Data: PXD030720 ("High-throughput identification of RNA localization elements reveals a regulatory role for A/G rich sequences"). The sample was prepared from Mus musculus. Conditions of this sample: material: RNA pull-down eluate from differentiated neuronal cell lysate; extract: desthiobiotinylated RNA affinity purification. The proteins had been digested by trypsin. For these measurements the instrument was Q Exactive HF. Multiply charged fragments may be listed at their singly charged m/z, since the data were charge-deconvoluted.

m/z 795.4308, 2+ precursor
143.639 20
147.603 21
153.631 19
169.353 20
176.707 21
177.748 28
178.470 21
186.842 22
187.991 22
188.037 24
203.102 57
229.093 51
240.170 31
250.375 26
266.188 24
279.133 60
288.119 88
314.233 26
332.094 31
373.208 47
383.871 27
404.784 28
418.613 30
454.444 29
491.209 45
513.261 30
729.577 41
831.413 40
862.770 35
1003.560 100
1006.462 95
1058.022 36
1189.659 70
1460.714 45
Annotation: {"a2": 203.10, "b3": 288.12, "y9": 1003.56, "y11": 1189.66}
Match: TEGLSVLNQAM[Oxidation]AVIK, probability 60%